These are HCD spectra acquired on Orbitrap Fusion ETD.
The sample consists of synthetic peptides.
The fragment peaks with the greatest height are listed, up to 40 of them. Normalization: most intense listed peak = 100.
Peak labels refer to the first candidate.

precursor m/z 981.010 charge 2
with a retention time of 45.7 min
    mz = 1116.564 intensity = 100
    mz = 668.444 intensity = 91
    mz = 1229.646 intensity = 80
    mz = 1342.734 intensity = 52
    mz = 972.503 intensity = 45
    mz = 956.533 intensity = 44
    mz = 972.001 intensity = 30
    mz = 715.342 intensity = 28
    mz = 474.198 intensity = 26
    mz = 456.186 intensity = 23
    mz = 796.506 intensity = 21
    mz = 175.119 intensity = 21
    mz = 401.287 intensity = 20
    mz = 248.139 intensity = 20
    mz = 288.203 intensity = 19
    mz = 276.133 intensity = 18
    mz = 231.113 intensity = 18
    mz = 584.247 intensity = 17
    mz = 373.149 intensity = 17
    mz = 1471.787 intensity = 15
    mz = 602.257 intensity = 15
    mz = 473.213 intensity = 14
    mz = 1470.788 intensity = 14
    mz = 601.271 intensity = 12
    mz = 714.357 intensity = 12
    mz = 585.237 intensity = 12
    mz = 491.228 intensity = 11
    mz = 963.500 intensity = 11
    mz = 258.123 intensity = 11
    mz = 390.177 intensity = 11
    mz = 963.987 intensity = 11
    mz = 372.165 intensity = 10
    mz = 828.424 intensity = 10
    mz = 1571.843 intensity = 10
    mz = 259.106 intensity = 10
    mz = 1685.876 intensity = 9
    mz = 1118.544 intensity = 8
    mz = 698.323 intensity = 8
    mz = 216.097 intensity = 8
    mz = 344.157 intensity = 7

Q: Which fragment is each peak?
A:
1116.564,y9+
668.444,y6+
1229.646,y10+
1342.734,y11+
972.503,p-NH3++
956.533,y8+
972.001,p-H2O++
715.342,b6-NH3+
474.198,b4-NH3+
796.506,y7+
175.119,y1+
401.287,y3+
248.139,a2+
288.203,y2+
276.133,b2+
373.149,b3-NH3+
1471.787,y12+ M+1
602.257,b5-NH3+
473.213,b4-H2O+
1470.788,y12+
601.271,b5-H2O+
714.357,b6-H2O+
491.228,b4+
258.123,b2-H2O+
390.177,b3+
372.165,b3-H2O+
828.424,b7-NH3+
1571.843,y13+
259.106,b2-NH3+
1685.876,y14+
216.097,int(NT)
344.157,int(NTQ)

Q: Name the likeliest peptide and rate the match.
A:
1) QFNTQLLC(+57.02)C(+57.02)QPGLIIR	confident

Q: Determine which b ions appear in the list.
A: b2, b3 and b4.

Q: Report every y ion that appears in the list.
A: y1, y2, y3, y6, y7, y8, y9, y10, y11, y12, y13 and y14.

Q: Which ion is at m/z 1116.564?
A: Assignment for m/z 1116.564: y9+, i.e. the last 9 residues (CCQPGLIIR), charge 1+.